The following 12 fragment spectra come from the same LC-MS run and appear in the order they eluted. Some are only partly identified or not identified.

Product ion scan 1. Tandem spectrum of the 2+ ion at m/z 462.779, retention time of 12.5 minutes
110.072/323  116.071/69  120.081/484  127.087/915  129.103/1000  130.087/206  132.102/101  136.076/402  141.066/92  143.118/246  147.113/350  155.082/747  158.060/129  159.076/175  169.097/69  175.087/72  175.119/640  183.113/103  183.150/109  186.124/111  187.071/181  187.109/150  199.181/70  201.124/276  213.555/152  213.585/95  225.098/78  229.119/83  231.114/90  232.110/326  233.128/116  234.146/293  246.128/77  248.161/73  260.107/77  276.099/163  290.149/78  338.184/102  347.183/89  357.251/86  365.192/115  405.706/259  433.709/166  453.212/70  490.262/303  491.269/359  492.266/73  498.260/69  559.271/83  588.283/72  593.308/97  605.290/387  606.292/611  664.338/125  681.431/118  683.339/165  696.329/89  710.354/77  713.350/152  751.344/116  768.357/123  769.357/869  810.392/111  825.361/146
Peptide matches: {"KDPNLPLK": "25%"}
Annotation: 147.113: y1, 357.251: y3, 681.431: y6, 129.103: y1-H2O, 130.087: y1-NH3

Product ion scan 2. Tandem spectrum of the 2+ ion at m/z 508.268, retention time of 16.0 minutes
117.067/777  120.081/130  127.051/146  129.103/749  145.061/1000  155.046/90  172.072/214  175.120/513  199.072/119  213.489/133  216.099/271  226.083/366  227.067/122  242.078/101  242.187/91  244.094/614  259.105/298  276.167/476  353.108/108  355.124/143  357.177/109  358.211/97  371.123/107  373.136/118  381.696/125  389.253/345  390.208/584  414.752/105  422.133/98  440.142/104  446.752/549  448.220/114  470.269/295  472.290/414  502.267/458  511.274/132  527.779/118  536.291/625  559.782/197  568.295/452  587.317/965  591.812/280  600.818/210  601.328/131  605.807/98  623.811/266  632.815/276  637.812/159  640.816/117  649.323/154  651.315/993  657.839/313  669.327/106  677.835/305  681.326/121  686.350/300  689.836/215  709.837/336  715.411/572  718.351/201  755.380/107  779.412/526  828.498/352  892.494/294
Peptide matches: {"NGESRPVTR": "80%"}
Annotation: 175.120: y1, 276.167: y2, 472.290: y4, 358.211: y6 2+, 172.072: b2, 155.046: b2-NH3, 371.123: b4-NH3

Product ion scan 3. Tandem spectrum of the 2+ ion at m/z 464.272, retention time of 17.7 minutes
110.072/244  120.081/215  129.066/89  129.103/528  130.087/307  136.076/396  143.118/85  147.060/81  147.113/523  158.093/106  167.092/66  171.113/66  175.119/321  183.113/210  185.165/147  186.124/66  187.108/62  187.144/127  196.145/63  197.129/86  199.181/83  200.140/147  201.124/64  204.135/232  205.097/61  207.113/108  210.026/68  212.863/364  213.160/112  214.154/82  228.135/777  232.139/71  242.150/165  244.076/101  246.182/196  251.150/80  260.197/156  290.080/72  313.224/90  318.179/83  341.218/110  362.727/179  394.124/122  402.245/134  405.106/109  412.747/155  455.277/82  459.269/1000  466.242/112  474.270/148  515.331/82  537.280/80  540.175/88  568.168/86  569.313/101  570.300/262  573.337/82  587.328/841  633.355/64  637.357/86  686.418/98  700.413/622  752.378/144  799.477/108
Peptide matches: {"GAVLQGGLGR": "98%"}
Molecular formula: C39H70N14O12 | Theoretical neutral mass: 926.5298 Da | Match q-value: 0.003
Annotation: 175.119: y1, 232.139: y2, 402.245: y4, 459.269: y5, 587.328: y6, 700.413: y7, 799.477: y8, 129.066: b2, 228.135: b3, 341.218: b4, 158.093: y1-NH3, 570.300: y6-NH3, 200.140: a3, 313.224: a4

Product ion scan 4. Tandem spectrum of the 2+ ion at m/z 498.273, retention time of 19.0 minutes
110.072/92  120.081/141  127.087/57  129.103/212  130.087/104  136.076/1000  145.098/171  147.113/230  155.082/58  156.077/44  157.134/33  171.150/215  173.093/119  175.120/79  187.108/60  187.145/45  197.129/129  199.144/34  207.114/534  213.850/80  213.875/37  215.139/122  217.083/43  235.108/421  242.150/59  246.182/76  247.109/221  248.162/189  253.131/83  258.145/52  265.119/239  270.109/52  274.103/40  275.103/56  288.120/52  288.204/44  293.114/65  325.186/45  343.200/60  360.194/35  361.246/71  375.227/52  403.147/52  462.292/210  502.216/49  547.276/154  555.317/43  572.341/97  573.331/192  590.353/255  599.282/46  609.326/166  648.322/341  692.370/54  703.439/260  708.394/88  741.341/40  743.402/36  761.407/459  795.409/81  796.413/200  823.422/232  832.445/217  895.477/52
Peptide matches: {"EYIQTITK": "98%"}
Molecular formula: C45H74N10O15 | Theoretical neutral mass: 994.5335 Da | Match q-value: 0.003
Annotation: 147.113: y1, 248.162: y2, 361.246: y3, 462.292: y4, 590.353: y5, 703.439: y6, 293.114: b2, 129.103: y1-H2O, 130.087: y1-NH3, 572.341: y5-H2O, 573.331: y5-NH3, 275.103: b2-H2O, 265.119: a2, 325.186: int. IQT-H2O, 343.200: int. IQT, 136.076: immonium Y

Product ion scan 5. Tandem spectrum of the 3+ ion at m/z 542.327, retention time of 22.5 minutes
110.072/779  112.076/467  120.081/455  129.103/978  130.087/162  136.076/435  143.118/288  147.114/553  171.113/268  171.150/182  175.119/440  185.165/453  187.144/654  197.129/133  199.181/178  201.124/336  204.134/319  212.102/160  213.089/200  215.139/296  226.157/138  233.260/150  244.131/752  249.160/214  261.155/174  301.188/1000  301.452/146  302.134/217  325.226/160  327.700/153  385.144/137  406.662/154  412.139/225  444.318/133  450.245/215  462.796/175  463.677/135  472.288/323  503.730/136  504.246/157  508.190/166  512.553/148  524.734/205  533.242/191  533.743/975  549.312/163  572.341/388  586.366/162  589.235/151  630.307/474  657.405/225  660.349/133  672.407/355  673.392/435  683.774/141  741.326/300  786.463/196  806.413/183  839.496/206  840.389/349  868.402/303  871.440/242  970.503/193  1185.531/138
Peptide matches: {"KPVKVTGEITGLTPGK": "95%"}
Molecular formula: C73H129N19O22 | Theoretical neutral mass: 1623.9560 Da | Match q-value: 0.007
Annotation: 147.114: y1, 204.134: y2, 301.188: y3, 572.341: y6, 673.392: y7, 786.463: y8, 226.157: b2, 325.226: b3, 839.496: b8, 129.103: y1-H2O, 130.087: y1-NH3, 249.160: y5-H2O 2+

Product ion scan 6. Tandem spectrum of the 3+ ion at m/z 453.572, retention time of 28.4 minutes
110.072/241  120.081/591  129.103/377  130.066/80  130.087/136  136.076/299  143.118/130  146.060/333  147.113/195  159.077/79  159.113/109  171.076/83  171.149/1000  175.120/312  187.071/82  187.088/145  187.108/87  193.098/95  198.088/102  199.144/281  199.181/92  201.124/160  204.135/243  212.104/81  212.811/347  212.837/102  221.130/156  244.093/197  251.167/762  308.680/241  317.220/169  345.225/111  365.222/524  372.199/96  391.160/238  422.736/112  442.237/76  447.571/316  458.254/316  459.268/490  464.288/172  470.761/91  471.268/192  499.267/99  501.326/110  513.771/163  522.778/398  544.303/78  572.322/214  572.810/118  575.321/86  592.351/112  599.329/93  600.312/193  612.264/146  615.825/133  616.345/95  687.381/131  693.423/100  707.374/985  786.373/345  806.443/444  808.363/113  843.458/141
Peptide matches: unidentified

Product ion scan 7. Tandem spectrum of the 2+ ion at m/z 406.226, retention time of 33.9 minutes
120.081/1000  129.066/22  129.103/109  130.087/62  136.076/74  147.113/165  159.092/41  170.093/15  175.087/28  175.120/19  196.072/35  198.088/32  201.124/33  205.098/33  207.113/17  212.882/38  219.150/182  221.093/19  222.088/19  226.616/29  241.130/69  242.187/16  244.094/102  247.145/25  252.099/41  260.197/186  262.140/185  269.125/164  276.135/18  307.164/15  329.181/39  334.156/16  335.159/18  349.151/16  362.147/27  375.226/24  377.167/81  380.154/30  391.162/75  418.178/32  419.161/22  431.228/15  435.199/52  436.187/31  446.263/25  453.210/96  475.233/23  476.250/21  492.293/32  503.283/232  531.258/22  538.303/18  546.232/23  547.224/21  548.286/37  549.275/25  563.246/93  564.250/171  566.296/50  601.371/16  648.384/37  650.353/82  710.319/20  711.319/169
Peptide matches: {"YGVFAVR": "35%"}
Annotation: 175.120: y1, 492.293: y4, 648.384: y6, 221.093: b2, 120.081: immonium F, 136.076: immonium Y

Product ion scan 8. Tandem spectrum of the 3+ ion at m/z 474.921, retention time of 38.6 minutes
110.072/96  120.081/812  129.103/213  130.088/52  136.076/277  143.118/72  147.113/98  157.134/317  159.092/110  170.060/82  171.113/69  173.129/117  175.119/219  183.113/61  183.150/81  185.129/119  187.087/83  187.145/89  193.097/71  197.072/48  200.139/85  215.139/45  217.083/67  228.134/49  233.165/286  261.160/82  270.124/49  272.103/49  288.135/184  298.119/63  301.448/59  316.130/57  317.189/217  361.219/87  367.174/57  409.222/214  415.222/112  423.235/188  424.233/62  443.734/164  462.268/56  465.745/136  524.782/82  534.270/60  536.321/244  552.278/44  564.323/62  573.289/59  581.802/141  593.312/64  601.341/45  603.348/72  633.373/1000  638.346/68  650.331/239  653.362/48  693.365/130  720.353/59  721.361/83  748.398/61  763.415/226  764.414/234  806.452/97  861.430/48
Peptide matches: {"FLNNQLENFRK": "98%"}
Molecular formula: C64H99N19O18 | Theoretical neutral mass: 1421.7415 Da | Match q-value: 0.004
Annotation: 147.113: y1, 564.323: y4, 693.365: y5, 806.452: y6, 524.782: y8 2+, 581.802: y9 2+, 638.346: y10 2+, 261.160: b2, 129.103: y1-H2O, 130.088: y1-NH3, 573.289: y9-NH3 2+, 233.165: a2, 120.081: immonium F

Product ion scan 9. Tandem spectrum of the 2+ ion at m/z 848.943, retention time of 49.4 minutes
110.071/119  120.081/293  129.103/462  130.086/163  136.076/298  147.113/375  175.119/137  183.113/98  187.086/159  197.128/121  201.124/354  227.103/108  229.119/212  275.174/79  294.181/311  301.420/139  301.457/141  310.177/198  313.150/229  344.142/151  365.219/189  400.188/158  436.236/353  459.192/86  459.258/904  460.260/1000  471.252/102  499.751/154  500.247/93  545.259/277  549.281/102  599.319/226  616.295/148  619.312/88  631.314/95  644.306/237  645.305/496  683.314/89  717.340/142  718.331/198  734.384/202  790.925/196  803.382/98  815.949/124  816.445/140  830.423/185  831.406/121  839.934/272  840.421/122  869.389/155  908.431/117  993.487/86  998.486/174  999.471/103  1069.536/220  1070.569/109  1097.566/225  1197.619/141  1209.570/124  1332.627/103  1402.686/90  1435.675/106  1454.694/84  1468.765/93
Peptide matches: no peptide assigned

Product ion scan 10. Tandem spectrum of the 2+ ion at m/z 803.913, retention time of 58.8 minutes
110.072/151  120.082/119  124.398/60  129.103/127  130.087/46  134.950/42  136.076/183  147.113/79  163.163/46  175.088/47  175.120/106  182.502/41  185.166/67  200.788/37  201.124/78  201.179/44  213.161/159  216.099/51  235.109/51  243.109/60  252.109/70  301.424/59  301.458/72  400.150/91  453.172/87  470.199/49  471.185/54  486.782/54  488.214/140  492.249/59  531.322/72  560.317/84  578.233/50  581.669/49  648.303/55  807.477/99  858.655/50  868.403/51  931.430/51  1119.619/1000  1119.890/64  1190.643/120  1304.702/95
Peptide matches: {"SSGANAPSQYITAALR": "90%"}
Molecular formula: C68H111N21O24 | Theoretical neutral mass: 1605.8111 Da | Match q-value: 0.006
Annotation: 175.120: y1, 531.322: y5, 807.477: y7, 1119.619: y10, 560.317: y10 2+, 1190.643: y11, 1304.702: y12, 488.214: b6, 400.150: b5-NH3, 470.199: b6-H2O, 471.185: b6-NH3, 216.099: int. SQ, 243.109: int. GAN, 492.249: int. SQYI, 136.076: immonium Y

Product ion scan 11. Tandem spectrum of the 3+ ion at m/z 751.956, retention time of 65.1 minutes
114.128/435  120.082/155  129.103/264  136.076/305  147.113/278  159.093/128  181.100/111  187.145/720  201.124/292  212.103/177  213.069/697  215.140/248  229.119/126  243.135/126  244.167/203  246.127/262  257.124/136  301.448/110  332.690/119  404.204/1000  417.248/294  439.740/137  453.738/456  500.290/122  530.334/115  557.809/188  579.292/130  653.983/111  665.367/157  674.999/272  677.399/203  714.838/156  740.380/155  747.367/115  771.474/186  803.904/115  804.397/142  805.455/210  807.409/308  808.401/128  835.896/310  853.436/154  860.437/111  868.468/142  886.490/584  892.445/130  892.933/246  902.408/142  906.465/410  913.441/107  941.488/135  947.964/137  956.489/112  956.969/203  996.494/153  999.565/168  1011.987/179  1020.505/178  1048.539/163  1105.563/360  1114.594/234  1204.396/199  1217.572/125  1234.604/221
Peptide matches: no peptide assigned

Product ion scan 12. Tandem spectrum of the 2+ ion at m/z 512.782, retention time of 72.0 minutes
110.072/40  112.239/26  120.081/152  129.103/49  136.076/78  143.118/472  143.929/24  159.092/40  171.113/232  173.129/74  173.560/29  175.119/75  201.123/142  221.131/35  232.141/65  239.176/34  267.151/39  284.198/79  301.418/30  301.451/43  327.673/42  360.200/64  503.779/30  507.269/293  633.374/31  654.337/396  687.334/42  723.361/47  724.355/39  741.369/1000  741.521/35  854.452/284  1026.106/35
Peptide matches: {"GLLSFFQGR": "99%"}
Molecular formula: C48H73N13O12 | Theoretical neutral mass: 1023.5502 Da | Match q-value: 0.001
Annotation: 175.119: y1, 232.141: y2, 360.200: y3, 507.269: y4, 654.337: y5, 327.673: y5 2+, 741.369: y6, 854.452: y7, 171.113: b2, 284.198: b3, 723.361: y6-H2O, 143.118: a2, 503.779: precursor-H2O 2+, 173.129: int. LS-CO, 201.123: int. LS, 120.081: immonium F

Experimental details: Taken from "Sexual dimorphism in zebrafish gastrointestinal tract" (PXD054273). Species: Danio rerio. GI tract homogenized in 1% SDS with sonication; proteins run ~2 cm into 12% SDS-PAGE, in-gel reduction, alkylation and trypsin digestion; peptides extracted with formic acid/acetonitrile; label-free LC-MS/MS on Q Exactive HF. Sample details: material: gastrointestinal tract. Proteolysis was carried out with trypsin. MS2 spectra: HCD, acquired on Q Exactive HF.